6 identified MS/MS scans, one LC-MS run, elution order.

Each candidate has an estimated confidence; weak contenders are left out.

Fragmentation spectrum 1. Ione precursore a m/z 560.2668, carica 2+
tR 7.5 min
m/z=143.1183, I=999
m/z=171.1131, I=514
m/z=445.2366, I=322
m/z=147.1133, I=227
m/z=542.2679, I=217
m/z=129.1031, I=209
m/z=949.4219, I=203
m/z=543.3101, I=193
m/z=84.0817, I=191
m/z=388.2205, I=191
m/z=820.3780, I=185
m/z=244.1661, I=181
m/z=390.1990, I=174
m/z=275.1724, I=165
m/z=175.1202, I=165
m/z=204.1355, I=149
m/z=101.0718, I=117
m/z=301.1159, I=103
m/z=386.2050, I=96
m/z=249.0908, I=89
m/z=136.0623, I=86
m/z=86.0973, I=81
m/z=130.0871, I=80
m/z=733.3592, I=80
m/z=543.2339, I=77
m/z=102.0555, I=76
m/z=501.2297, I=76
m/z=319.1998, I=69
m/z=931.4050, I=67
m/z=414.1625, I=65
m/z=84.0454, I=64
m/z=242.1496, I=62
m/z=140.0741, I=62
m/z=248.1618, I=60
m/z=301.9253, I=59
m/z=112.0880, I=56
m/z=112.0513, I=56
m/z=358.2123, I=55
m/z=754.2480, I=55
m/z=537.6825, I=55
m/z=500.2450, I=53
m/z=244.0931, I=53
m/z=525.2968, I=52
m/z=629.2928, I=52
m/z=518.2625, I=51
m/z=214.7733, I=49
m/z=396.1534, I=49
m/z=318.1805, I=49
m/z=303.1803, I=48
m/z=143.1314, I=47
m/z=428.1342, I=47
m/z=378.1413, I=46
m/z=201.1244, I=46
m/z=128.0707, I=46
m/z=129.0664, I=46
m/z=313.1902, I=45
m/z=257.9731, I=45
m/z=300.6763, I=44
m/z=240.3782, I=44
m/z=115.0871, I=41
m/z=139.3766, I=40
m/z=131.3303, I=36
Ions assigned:
y1 +K 147.1133
y3 +GA 275.1724
y4 +N[+0.9840] 390.1990
y5 +Q 518.2625
y7 +SQ 733.3592
y8 +S 820.3780
y9 +E 949.4219
b2 +AV 171.1131
y1-H2O 129.1031
y1-NH3 130.0871
y2-NH3 201.1244
y5-NH3 501.2297
y6-NH3 629.2928
y9-H2O 931.4050
a2 143.1183
internal-GA 129.0664
internal-QN[+0.9840] 244.0931
internal-QN[+0.9840]G 301.1159
E-H2O immonium 84.0454
K-NH3 immonium 84.0817
Q immonium 101.0718
E immonium 102.0555
Proposed peptide: AVESSQQN[+0.9840]GAK [99%]
Precursor error: -1.2 ppm; Cleavages seen: 7 of 10; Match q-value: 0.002

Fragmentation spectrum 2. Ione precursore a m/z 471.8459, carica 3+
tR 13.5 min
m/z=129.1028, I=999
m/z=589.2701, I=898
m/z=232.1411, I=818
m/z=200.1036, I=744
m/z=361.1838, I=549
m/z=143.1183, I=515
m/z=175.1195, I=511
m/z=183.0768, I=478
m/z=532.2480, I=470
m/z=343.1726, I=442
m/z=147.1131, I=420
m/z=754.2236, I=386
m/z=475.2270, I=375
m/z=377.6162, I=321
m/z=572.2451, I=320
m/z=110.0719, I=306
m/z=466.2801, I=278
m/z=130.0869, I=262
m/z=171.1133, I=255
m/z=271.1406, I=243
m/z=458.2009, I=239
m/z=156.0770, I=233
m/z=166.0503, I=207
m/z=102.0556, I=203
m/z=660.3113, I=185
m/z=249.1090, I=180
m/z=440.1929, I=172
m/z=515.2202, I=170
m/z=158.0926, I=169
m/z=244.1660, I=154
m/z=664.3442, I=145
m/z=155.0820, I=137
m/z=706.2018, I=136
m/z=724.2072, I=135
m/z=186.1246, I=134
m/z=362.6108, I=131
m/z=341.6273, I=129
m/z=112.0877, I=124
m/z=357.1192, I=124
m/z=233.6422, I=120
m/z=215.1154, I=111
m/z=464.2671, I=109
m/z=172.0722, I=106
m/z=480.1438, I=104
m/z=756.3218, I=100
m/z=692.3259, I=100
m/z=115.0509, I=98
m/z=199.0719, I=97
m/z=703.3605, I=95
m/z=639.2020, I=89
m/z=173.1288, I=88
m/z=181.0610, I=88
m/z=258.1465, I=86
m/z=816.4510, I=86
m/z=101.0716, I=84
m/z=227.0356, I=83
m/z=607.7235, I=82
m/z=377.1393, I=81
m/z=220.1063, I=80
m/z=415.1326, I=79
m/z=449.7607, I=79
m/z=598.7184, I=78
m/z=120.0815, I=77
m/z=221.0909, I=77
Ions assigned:
y1 +R 175.1195
y2 +G 232.1411
y3 +E 361.1838
y4 +N 475.2270
y5 +G 532.2480
y6 +G 589.2701
y7 +A 660.3113
y12^2 607.7235
b2 +AQ 200.1036
b3 +A 271.1406
b6 +VSE[+52.9115] 639.2020
b7 +D 754.2236
y1-NH3 158.0926
y2-NH3 215.1154
y3-H2O 343.1726
y4-NH3 458.2009
y5-NH3 515.2202
y6-NH3 572.2451
y12-H2O^2 598.7184
b2-NH3 183.0768
internal-GG 115.0509
internal-AV-CO 143.1183
internal-AV 171.1133
internal-GN 172.0722
internal-AVS 258.1465
Q immonium 101.0716
E immonium 102.0556
R-NH3 immonium 112.0877
Proposed peptide: AQAVSEDAGGNEGR with an iron(III) ion in place of three protons (+52.911 Da); the site is not settled [90%]

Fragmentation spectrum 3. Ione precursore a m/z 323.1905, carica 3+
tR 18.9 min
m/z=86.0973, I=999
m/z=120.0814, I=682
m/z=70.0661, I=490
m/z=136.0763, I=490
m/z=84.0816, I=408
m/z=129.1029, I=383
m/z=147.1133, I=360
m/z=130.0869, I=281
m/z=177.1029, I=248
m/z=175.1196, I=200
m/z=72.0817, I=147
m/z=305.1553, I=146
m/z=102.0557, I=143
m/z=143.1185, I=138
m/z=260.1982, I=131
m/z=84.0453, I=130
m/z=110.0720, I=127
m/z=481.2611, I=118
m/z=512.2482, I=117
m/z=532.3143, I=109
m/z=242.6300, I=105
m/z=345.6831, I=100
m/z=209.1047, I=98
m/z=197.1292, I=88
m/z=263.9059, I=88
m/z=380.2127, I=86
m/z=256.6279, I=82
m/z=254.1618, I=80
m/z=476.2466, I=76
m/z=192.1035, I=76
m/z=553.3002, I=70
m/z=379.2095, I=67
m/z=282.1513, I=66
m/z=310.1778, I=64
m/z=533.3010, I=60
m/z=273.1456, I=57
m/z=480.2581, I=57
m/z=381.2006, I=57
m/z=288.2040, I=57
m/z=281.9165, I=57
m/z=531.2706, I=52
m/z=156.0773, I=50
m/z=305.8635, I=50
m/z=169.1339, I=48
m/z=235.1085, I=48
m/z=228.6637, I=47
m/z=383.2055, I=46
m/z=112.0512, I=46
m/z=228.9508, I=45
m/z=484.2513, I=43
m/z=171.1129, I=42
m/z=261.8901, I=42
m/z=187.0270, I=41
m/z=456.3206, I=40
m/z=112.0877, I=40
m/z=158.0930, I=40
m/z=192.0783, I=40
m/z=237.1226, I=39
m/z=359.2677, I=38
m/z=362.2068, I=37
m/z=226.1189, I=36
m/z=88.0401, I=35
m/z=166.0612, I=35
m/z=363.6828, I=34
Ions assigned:
y1 +K 147.1133
y2 +L 260.1982
y3 +V 359.2677
y4 +P 456.3206
y4^2 228.6637
b2 +PR 254.1618
b3 +E 383.2055
b3^2 192.1035
b4 +E 512.2482
b4^2 256.6279
b5^2 +P 305.1553
y1-H2O 129.1029
y1-NH3 130.0869
b6-H2O^2 345.6831
a4 484.2513
P immonium 70.0661
V immonium 72.0817
E-H2O immonium 84.0453
K-NH3 immonium 84.0816
L/I immonium 86.0973
E immonium 102.0557
R-NH3 immonium 112.0877
Proposed peptide: PREEPVLK [99%]
Precursor error: -0.2 ppm; Cleavages seen: 6 of 7; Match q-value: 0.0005

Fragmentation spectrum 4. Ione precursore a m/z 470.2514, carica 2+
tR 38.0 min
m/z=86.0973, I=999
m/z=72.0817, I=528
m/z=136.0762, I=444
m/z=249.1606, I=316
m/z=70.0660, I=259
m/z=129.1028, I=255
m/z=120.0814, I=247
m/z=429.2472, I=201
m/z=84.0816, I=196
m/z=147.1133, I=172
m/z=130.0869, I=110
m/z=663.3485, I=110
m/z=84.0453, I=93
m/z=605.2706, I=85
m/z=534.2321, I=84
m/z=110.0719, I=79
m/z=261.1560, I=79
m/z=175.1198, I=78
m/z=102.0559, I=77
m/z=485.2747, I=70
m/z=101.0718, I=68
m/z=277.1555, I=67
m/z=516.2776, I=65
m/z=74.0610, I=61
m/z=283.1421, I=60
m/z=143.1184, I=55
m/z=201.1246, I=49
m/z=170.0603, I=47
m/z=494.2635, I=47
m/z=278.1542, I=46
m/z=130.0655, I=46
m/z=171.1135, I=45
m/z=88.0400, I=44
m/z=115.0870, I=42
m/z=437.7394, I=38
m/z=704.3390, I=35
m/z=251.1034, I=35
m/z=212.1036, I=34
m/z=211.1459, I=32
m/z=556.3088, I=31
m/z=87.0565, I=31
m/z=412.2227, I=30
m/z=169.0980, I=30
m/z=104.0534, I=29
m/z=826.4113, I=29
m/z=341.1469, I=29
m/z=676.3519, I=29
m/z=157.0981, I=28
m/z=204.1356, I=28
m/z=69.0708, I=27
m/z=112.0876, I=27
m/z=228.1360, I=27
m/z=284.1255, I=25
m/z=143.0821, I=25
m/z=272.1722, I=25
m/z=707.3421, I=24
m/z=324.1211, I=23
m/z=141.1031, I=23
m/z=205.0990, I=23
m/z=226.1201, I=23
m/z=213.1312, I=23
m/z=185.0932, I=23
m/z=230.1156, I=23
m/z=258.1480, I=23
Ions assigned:
y1 +K 147.1133
y2 +N 261.1560
y4 +PA 429.2472
y5 +S 516.2776
y6 +F 663.3485
y7 +Y 826.4113
b2 +IY 277.1555
y1-H2O 129.1028
y1-NH3 130.0869
y4-NH3 412.2227
a2 249.1606
internal-PA-CO 141.1031
internal-SP-CO 157.0981
internal-PA 169.0980
internal-SP 185.0932
internal-PAN 283.1421
P immonium 70.0660
K-NH3 immonium 84.0816
L/I immonium 86.0973
N immonium 87.0565
F immonium 120.0814
Y immonium 136.0762
Proposed peptide: IYFSPANK [99%]
Precursor error: +2.2 ppm; Cleavages seen: 6 of 7; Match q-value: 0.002

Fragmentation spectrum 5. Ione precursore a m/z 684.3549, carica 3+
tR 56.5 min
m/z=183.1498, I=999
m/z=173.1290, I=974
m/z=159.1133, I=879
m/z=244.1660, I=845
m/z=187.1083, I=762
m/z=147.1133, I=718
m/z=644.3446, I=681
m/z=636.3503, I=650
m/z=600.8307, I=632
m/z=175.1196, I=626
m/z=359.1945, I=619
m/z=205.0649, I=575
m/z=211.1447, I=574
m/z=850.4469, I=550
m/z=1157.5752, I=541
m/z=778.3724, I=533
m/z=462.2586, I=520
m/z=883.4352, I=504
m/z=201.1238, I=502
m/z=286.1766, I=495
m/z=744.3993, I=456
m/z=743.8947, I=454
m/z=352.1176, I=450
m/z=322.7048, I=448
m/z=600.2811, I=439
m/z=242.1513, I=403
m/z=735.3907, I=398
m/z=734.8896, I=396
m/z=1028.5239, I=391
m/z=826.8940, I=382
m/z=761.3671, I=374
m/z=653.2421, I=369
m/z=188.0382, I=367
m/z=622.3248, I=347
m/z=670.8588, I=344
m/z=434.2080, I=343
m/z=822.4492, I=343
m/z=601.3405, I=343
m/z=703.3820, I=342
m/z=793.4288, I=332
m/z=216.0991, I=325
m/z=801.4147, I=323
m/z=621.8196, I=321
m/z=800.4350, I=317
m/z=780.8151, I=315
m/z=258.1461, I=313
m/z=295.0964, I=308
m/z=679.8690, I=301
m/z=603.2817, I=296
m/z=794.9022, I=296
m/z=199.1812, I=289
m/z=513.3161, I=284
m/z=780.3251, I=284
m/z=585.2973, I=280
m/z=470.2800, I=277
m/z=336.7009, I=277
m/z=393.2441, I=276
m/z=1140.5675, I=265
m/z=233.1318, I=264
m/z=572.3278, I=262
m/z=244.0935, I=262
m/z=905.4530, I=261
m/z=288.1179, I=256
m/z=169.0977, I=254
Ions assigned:
y2 +M[+15.9949]E 295.0964
y3 +G 352.1176
b4 462.2586
b6^2 +PI 336.7009
b7^2 +L 393.2441
b11^2 572.3278
b12^2 +G 600.8307
b13^2 +A 636.3503
b14^2 +S 679.8690
b15^2 +Q 743.8947
b16^2 +L 800.4350
y3-CH4SO 288.1179
b9-H2O^2 470.2800
b14-H2O^2 670.8588
b15-H2O^2 734.8896
b15-NH3^2 735.3907
internal-GAS 216.0991
internal-ADG 244.0935
internal-LAT 286.1766
b15^2 isotope 744.3993
Proposed peptide: RPAHPILATADGASQLVGM[+15.9949]E as its M+1 isotope [99%]
Cleavages seen: 11 of 19; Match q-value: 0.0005

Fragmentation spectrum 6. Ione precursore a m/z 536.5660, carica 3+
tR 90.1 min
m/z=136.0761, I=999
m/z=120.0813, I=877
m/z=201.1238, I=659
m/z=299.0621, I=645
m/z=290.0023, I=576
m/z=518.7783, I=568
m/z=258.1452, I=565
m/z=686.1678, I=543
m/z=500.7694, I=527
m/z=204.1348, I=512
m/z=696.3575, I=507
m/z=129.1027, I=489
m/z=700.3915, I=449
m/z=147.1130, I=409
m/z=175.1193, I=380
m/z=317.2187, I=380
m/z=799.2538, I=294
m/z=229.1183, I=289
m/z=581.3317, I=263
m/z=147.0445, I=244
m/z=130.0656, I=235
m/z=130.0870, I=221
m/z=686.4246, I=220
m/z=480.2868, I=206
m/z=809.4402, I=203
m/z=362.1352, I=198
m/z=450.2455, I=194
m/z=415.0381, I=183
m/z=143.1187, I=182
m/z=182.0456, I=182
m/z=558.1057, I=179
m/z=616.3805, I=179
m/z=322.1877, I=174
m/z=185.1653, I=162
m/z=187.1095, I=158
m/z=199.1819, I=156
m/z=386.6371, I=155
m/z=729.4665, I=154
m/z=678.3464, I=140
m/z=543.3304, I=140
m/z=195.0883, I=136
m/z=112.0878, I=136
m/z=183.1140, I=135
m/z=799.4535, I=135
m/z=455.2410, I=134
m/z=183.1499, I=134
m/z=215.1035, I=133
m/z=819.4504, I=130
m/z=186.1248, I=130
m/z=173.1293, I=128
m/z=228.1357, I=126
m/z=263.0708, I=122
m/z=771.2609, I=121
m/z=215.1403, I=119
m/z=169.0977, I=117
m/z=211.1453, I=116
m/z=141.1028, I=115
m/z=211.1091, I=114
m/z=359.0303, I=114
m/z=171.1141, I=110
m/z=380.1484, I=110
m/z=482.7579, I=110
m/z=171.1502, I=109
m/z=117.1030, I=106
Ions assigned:
y1 +K 147.1130
y2 +G 204.1348
y3 +L 317.2187
y4 +Y 480.2868
y5 +T 581.3317
y6 +D 696.3575
y7 +L 809.4402
b2 +DM[+15.9949] 263.0708
b4 +LE[+52.9115] 558.1057
b6 +AG 686.1678
b7 +I 799.2538
y1-H2O 129.1027
y1-NH3 130.0870
y2-H2O 186.1248
y2-NH3 187.1095
y6-H2O 678.3464
a7 771.2609
internal-DTY-H2O 362.1352
internal-DTY 380.1484
Y immonium 136.0761
Proposed peptide: DM[+15.9949]LEAGILDTYLGK, carrying an iron(III) ion in place of three protons (+52.911 Da) at an undetermined site [90%]

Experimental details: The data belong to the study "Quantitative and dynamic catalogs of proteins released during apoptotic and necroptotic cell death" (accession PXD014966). Material from Homo sapiens was analysed. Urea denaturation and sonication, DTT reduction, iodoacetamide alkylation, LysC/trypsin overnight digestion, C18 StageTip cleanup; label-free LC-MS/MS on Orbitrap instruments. Sample details: time: 1 h; method: label-free. The proteins had been digested by trypsin. Fragmentation technique: HCD.